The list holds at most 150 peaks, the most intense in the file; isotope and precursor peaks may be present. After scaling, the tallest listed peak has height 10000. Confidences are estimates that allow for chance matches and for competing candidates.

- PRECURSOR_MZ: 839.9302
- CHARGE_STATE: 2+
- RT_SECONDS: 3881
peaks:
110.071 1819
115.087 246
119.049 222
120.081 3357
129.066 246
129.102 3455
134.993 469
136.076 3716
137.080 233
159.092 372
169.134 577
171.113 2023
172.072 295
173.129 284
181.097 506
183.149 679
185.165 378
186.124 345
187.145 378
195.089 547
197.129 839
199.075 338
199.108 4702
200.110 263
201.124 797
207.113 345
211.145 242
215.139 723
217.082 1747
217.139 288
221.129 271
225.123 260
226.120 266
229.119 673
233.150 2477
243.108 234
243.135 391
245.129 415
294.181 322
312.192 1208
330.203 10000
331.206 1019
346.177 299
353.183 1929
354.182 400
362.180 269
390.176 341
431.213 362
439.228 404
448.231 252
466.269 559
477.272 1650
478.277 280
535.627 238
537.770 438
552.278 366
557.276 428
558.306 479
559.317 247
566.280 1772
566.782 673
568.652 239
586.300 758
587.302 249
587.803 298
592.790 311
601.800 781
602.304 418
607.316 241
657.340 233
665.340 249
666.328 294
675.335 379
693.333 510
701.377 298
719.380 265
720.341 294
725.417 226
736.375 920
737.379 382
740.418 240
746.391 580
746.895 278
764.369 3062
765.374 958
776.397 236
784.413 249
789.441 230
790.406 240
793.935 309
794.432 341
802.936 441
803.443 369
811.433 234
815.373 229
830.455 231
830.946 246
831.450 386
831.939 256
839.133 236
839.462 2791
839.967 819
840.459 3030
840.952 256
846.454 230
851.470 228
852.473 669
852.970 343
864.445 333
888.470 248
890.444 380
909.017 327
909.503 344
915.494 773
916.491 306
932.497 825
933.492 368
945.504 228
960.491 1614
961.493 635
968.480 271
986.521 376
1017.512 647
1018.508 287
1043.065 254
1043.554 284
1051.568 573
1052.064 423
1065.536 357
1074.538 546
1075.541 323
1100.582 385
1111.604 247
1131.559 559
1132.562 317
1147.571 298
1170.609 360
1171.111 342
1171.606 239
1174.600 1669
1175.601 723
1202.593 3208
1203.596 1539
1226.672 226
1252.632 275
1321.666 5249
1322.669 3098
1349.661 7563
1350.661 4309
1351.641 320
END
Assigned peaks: y2 (233.150), y3 (330.203), y4 (477.272), y8 (719.380), y10 (915.494), b4 (448.231), b7 (693.333), b8 (764.369), b9²⁺ (431.213), b10 (960.491), b11 (1017.512), b12 (1074.538), b12²⁺ (537.770), b13 (1131.559), b13²⁺ (566.280), b14 (1202.593), b14²⁺ (601.800), b15 (1349.661), b15²⁺ (675.335), y2-H2O (215.139), y3-H2O (312.192), b13-H2O²⁺ (557.276), b14-H2O²⁺ (592.790), b15-H2O²⁺ (666.328), a2 (207.113), a7 (665.340), a8 (736.375), a10 (932.497), a14 (1174.600), a15 (1321.666), int(GA) (129.066), int(PV-CO) (169.134), int(PT-CO) (171.113), int(GGG) (172.072), int(PT-H2O) (181.097), int(PV) (197.129), int(PT) (199.108), int(GGGA) (243.108), int(FP) (245.129), int(FPT) (346.177), int(PVGGGA) (439.228), immonium F (120.081), int(PT)+i (200.110), y3+i (331.206), y4+i (478.277), b13²⁺+i (566.782), b14²⁺+i (602.304), a8+i (737.379), b8+i (765.374), y10+i (916.491), a10+i (933.492), b10+i (961.493), b11+i (1018.508), b12+i (1075.541), b13+i (1132.562), a14+i (1175.601), b14+i (1203.596), a15+i (1322.669), b15+i (1350.661)
Rank 1: SFGRGSTAPVGGGAFPTI (99%)
Mods: none | Calculated monoisotopic mass: 1677.8475 Da | Intensity explained: 63% | Bonds covered: 11 of 17 | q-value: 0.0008

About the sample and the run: The study's record names Escherichia coli and Homo sapiens. Recorded for this sample: strain: A549; material: cells. Proteolytic digestion was not part of the sample preparation. Fragmentation by HCD; spectra measured on Orbitrap Exploris 480.